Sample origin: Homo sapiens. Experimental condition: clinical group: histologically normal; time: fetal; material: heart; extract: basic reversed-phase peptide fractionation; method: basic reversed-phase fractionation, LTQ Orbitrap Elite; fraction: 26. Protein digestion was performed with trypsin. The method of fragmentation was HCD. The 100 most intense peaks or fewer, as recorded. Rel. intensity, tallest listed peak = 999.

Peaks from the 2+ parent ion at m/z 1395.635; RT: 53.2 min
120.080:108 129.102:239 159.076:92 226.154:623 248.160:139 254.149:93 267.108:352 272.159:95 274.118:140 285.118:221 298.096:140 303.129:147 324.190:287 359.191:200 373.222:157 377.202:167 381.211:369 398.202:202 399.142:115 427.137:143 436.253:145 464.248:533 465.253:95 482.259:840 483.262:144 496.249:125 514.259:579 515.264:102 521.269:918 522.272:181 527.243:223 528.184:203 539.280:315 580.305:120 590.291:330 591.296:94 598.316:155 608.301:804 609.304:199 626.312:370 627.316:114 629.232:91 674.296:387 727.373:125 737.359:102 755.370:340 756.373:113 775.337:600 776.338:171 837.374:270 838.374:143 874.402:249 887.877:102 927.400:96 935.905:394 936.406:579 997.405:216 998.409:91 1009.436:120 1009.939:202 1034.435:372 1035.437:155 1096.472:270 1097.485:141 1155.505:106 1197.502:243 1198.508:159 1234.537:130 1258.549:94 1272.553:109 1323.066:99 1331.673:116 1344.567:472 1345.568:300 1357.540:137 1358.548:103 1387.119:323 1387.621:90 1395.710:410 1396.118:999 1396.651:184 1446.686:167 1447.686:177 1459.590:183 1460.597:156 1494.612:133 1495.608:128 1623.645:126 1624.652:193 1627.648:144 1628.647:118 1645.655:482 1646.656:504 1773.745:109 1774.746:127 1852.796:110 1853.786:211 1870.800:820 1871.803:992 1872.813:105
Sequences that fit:
  [-17.0265]-QVIGTGSFFPKGEDFYC[+57.0215]VTC[+57.0215]HETK [0.99]
Theoretical neutral mass: 2789.2465 Da
Intensity explained: 76%
Bonds covered: 19 of 23
From protein: Four and a half LIM domains protein 1 (FHL1, Q13642)
Position in protein: 134-157
Residues whose order the peaks leave open: Q1-I3, G12-E13, T23-K24
Fragment assignments: 120.080 -> imm(F) | 129.102 -> y1-H2O | 159.076 -> GT internal | 226.154 -> PK internal | 248.160 -> y2 | 254.149 -> IGT-H2O internal | 267.108 -> HE internal | 272.159 -> IGT internal | 298.096 -> C[+57.0215]H internal | 303.129 -> GTGS internal | 324.190 -> b3 | 359.191 -> y3-H2O | 373.222 -> FPK internal | 377.202 -> y3 | 381.211 -> b4 | 399.142 -> TC[+57.0215]H internal | 427.137 -> C[+57.0215]HE internal | 464.248 -> b5-H2O | 465.253 -> b5-H2O isotope | 482.259 -> b5 | 483.262 -> b5 isotope | 496.249 -> y4-H2O | 514.259 -> y4 | 515.264 -> y4 isotope | 521.269 -> b6-H2O | 522.272 -> b6-H2O isotope | 527.243 -> PKGED internal | 528.184 -> TC[+57.0215]HE internal | 539.280 -> b6 | 598.316 -> a7 | 608.301 -> b7-H2O | 609.304 -> b7-H2O isotope | 626.312 -> b7 | 627.316 -> b7 isotope | 674.296 -> y5 | 755.370 -> b8-H2O | 756.373 -> b8-H2O isotope | 775.337 -> y6 | 776.338 -> y6 isotope | 874.402 -> y7 | 935.905 -> y15^2 | 936.406 -> y15^2 isotope | 1009.436 -> y16^2 | 1009.939 -> y16^2 isotope | 1034.435 -> y8 | 1035.437 -> y8 isotope | 1197.502 -> y9 | 1198.508 -> y9 isotope | 1344.567 -> y10 | 1345.568 -> y10 isotope | 1387.119 -> prec-NH3^2 | 1387.621 -> prec-NH3^2 isotope | 1446.686 -> b14 | 1447.686 -> b14 isotope | 1459.590 -> y11 | 1460.597 -> y11 isotope | 1627.648 -> y13-H2O | 1628.647 -> y13-H2O isotope | 1645.655 -> y13 | 1646.656 -> y13 isotope | 1773.745 -> y14 | 1774.746 -> y14 isotope | 1852.796 -> y15-H2O | 1853.786 -> y15-NH3 | 1870.800 -> y15 | 1871.803 -> y15 isotope | 1872.813 -> y15 2nd isotope